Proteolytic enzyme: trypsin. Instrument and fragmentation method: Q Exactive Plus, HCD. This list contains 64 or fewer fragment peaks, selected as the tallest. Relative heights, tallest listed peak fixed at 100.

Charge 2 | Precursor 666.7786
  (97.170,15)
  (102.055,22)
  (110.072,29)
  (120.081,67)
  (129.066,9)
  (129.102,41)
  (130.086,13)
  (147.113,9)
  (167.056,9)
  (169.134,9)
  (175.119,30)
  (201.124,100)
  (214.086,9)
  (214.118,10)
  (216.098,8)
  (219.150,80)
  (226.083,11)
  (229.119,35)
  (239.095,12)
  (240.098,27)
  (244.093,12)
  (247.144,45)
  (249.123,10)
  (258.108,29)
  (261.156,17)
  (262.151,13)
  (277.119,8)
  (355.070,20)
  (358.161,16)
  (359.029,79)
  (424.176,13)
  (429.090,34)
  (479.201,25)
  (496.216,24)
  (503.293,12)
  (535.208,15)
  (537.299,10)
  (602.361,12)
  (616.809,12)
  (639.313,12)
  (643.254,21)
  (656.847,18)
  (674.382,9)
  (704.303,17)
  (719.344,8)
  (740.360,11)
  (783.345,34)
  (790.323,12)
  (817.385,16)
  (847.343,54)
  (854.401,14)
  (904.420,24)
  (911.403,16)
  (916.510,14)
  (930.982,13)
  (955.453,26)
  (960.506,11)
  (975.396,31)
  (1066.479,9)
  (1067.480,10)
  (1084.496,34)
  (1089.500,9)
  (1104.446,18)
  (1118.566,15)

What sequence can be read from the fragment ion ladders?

For the precursor at m/z 666.7786 in charge state 2+, the neutral mass is 1331.543 Da.

y series (read from the C-terminus; start 19.018, water plus a proton):
y1 175.119: +156.101 = R
y2 262.151: +87.032 = S
y4 496.216: +234.065 = a gap, perhaps M(+15.99) + S
y5 643.254: +147.038 = M(+15.99)
y6 790.323: +147.069 = F
y7 847.343: +57.020 = G
y8 975.396: +128.053 = Q
y9 1104.446: +129.050 = E
The gap from the last y ion to the whole peptide (MH+) is 228.10, which corresponds to a gap, perhaps D + L/I, or E + V, or M + P, or N + N

The b ions, taken from the N-terminus, build up from a proton (1.007):
b2 229.119: +228.112 = a gap, perhaps D + L/I, or E + V, or M + P
b3 358.161: +129.042 = E

What the steps support is [gap 228.112]EQGFM[+15.9949][gap 234.065]SR; they leave the rest open.

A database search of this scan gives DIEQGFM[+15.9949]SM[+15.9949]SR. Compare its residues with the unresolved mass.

Gap 228.112 -> DI (228.111)
Gap 234.065 -> SM[+15.9949] (234.067)
The whole peptide comes to 1331.549 Da, against 1331.543 measured.

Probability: 99%
Fragment matches:
201.124 → a2
120.081 → imm. F
847.343 → y7
229.119 → b2
783.345 → y7-CH4SO
975.396 → y8
175.119 → y1
496.216 → y4
102.055 → imm. E
643.254 → y5
1104.446 → y9
911.403 → y8-CH4SO
358.161 → b3
424.176 → y7^2
262.151 → y2
790.323 → y6
Likely also present: ENNASITEC[+125.0477]AR/2 at m/z 666.80, with b2 244.093, y5 704.303, y6 817.385, y7 904.420, y9 1089.500